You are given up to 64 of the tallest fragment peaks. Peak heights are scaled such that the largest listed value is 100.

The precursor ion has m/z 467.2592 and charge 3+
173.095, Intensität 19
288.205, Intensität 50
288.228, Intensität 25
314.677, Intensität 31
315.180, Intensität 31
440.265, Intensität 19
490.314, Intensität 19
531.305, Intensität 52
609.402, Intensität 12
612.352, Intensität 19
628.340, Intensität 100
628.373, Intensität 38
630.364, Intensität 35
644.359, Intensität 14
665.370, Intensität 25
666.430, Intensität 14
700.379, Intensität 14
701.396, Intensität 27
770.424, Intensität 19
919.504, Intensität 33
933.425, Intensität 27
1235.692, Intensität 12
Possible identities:
#1 ATAATTLAAPAGDLR, very likely
PTMs: none | Molecular formula: C59H102N18O21 | Theoretical neutral mass: 1398.7467 Da | Matched intensity: 60% | Bonds covered: 7 of 14 | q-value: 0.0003 | Observed mass: 1398.756 Da | Residues the ladder does not order: A1-T2, T5-L7, A11-D13, L14-R15
Annotated peaks:
- b2, 173.095
- y2, 288.205
- y6^2, 314.677
- b4, 315.180
- y5, 531.305
- b7-18, 612.352
- y6, 628.340
- b7, 630.364
- b8, 701.396
- y8, 770.424

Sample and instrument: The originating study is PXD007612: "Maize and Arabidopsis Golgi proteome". Species listed for the study: Arabidopsis thaliana and Zea mays. The digesting enzyme was trypsin. Data acquired on TripleTOF 5600.